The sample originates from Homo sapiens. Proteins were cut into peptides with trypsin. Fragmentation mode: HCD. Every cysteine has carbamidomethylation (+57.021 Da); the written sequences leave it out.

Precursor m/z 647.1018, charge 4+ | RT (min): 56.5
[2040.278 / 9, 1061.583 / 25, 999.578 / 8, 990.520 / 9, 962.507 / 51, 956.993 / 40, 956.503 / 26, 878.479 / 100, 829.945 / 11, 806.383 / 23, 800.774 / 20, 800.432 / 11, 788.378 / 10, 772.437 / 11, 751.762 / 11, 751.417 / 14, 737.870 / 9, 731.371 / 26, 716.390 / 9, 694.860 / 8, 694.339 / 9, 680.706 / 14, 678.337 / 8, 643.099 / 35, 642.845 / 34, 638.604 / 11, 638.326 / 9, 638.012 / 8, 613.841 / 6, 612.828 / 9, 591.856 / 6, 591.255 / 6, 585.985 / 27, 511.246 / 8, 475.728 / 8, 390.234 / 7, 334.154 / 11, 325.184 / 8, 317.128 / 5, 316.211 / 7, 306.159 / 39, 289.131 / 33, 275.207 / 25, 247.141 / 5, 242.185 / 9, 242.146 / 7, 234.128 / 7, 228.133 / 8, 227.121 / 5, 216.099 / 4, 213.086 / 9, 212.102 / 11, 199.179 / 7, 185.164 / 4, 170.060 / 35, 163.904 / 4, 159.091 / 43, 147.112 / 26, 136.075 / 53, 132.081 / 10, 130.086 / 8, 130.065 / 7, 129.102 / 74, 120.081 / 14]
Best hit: WFVLKPNIISYYVSEDLKDKK
Certainty: high, 99%
Lower-ranked matches: none
Elemental formula: C124H189N27O33
Intensity explained: 51%
Cleavages seen: 12 of 20
From protein: Switch-associated protein 70 (SWAP70, Q9UH65)
Taxon: Homo sapiens
Precursor neutral mass: 2584.378 Da
Residues the ladder does not order: V3-L4, P6-I9, S10-Y11, S14-D16, L17-K18
Peak assignments:
120.081 → Imm-F
129.102 → y_1-H2O
130.086 → y_1-NH3
136.075 → Imm-Y
147.112 → y_1
159.091 → Imm-W
275.207 → y_2
306.159 → a_2
316.211 → y_5(2+)
325.184 → internal PNI
334.154 → b_2
390.234 → y_3
612.828 → y_10(2+)
638.012 → y_16(3+)
642.845 → precursor-NH3(4+)
643.099 → precursor-NH3(4+) iso1
680.706 → y_17(3+)
737.870 → y_12(2+)
751.417 → y_19(3+)
800.432 → y_20(3+)
800.774 → y_20(3+) iso1
956.503 → y_16(2+)
962.507 → y_8
1061.583 → y_9